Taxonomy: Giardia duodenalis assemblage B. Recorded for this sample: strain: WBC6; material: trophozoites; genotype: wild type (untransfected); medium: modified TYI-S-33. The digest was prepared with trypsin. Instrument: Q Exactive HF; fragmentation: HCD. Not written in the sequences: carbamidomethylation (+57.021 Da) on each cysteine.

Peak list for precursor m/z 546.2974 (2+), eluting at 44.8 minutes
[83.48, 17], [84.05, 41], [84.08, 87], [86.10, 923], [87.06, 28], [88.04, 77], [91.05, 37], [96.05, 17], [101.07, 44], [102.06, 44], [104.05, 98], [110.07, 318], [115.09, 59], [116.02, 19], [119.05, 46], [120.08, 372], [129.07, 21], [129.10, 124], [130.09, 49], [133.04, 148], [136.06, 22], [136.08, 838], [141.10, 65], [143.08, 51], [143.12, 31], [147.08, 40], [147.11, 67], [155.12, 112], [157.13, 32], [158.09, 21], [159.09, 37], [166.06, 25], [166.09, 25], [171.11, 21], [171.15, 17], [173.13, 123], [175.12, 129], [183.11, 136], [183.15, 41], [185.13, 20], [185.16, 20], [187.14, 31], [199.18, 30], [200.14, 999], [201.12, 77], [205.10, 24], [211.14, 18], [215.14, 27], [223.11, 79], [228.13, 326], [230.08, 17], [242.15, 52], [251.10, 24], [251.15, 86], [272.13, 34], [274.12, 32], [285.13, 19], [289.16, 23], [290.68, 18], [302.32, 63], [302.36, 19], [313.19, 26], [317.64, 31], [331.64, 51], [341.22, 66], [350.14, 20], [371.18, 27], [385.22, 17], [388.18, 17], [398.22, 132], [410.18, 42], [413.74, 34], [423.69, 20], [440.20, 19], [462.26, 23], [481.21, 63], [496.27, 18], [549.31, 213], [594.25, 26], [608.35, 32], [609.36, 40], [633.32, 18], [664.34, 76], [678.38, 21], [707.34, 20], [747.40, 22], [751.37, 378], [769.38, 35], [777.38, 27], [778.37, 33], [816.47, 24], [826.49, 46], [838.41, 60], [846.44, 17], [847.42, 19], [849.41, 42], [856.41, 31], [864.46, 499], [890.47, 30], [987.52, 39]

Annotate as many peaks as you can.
{"y_1 +R": 175.12, "y_2 +N": 289.16, "y_4 +FI": 549.31, "y_5 +D": 664.34, "y_6 +S": 751.37, "y_7 +I": 864.46, "b_2 +NI": 228.13, "b_3 +I": 341.22, "y_1-NH3": 158.09, "y_2-NH3": 272.13, "y_3-NH3": 385.22, "y_7-H2O": 846.44, "y_7-NH3": 847.42, "a_1": 87.06, "a_2": 200.14, "internal IS-CO": 173.13, "internal IS-H2O": 183.11, "internal IS": 201.12, "internal SDF": 350.14, "immonium L/I": 86.10, "immonium D": 88.04, "immonium F": 120.08}

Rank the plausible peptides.
1) NIISDFINR - 0.99

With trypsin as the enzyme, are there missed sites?
None were missed.

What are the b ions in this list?
b2 and b3.

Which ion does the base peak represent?
The signal at m/z 200.14 is annotated a_2: the first 2 residues (NI), charge 1+, minus CO.

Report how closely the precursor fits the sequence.
+2.9 ppm, based on a calculated m/z of 546.2958.